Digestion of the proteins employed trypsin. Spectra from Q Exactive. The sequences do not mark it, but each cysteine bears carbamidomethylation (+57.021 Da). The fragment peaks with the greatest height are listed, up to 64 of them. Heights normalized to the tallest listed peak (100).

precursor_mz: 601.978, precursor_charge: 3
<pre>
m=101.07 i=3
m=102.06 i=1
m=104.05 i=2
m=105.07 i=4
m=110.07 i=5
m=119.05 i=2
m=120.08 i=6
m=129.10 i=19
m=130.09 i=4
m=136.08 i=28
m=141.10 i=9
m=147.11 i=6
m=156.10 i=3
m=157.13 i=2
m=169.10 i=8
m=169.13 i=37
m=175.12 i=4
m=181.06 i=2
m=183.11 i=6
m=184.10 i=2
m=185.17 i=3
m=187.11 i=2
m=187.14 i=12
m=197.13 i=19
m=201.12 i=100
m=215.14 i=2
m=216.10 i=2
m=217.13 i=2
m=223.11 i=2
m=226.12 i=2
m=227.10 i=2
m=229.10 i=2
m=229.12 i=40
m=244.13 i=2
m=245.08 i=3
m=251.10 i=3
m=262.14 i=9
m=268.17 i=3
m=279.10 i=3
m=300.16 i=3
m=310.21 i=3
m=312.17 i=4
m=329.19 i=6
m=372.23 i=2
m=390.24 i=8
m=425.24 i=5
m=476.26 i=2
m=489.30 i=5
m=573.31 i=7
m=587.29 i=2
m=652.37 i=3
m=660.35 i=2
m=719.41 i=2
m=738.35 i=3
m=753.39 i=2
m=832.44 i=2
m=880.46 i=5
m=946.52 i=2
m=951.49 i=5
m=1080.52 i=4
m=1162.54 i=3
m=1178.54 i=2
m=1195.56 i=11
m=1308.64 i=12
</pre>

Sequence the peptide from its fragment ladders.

Precursor (3+) at m/z 601.978: neutral mass 1802.912 Da.

The y ladder begins at 19.018 (water plus a proton) and is read from the C-terminus:
y1 147.11: +128.09 = K
y2 262.14: +115.03 = D
y3 390.24: +128.10 = K
y4 489.30: +99.06 = V
y5 652.37: +163.07 = Y
y7 880.46: +228.09 = a gap, perhaps M + P, or N + N
y8 951.49: +71.03 = A
y9 1080.52: +129.03 = E
y10 1195.56: +115.04 = D
y11 1308.64: +113.08 = L/I
From the final y ion to the full peptide (MH+): 495.28 = a stretch of undetermined residues

b series from the N-terminal end, starting value H+ (1.007):
b2 229.12: +228.11 = a gap, perhaps D + L/I, or E + V, or M + P
b3 300.16: +71.04 = A

Across the two ladders, b 300.16 to the complement of y 1308.64: 196.13 = a gap, perhaps P + V

Together the steps give <gap 228.11>A<gap 196.13>LDEA<gap 228.09>YVKDK, with each open stretch written as its mass. L = Leu or Ile.

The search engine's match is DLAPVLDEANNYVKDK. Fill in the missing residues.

228.11 Da is DL, whose residues add up to 228.111.
196.13 Da is PV, whose residues add up to 196.121.
228.09 Da is NN, whose residues add up to 228.086.
Whole peptide: calculated 1802.905 Da, measured 1802.912.

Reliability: firm, 99%
Interpreted peaks: 102.06 immonium E; 129.10 y_1-H2O; 130.09 y_1-NH3; 136.08 immonium Y; 141.10 int. AP-CO; 147.11 y_1; 169.10 int. AP; 169.13 int. PV-CO; 187.11 y_3-NH3^2; 197.13 int. PV; 201.12 a_2; 229.10 int. NN; 229.12 b_2; 244.13 y_2-H2O; 245.08 int. DE; 262.14 y_2; 268.17 int. APV; 300.16 b_3; 310.21 int. PVL; 372.23 y_3-H2O; 390.24 y_3; 425.24 int. PVLD; 489.30 y_4; 652.37 y_5; 880.46 y_7; 951.49 y_8; 1080.52 y_9; 1178.54 y_10-NH3; 1195.56 y_10; 1308.64 y_11
Apparently also in the isolation window: KHEDLDVYDYDVSYSPFPGR (4+, m/z 601.28): 175.12 y_1; 329.19 y_3; 476.26 y_4; 573.31 y_5; 660.35 y_6; 738.35 b_6